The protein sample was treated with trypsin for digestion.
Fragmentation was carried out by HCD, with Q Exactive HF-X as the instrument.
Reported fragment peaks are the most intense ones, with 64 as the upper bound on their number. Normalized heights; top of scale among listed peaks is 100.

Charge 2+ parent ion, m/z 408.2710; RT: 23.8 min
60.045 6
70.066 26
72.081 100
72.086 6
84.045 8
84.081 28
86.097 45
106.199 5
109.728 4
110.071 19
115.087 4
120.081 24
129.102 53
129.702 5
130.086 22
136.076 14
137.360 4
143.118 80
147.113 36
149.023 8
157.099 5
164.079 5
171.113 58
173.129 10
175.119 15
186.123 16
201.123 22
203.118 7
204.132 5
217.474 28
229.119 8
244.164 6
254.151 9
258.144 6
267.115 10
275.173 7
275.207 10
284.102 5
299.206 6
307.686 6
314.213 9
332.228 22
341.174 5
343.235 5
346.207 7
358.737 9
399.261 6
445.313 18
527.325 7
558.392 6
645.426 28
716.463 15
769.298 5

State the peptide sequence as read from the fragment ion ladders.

The 2+ precursor ion, m/z 408.2710, has neutral mass 814.527 Da.

y ladder, starting at 19.018 for water plus a proton, read from the C-terminus:
y1 147.113: +128.095 = K
y2 275.207: +128.094 = K
y3 332.228: +57.021 = G
y4 445.313: +113.085 = L/I
y5 558.392: +113.079 = L/I
y6 645.426: +87.034 = S
y7 716.463: +71.037 = A
The gap from the last y ion to the whole peptide (MH+) is 99.07, which corresponds to V

Series: b; read from: N-terminus; start: a proton (1.007):
b2 171.113: +170.106 = tentatively A + V, or G + L/I, order unknown
b3 258.144: +87.031 = S

Result: VASLLGKK, 814.528 Da (calculated). These steps cannot tell L from I.

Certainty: almost certain
Peak annotations: 147.113 = y_1 +K | 275.207 = y_2 +K | 332.228 = y_3 +G | 445.313 = y_4 +L | 558.392 = y_5 +L | 645.426 = y_6 +S | 716.463 = y_7 +A | 358.737 = y_7(2+) | 171.113 = b_2 +VA | 258.144 = b_3 +S | 129.102 = y_1-18 | 130.086 = y_1-17 | 314.213 = y_6-18(2+) | 143.118 = a_2 | 399.261 = prec-18(2+) | 173.129 = int. SL-28 | 186.123 = int. GK | 201.123 = int. SL | 299.206 = int. LGK | 60.045 = immonium S | 72.081 = immonium V | 84.081 = immonium K-17 | 86.097 = immonium L/I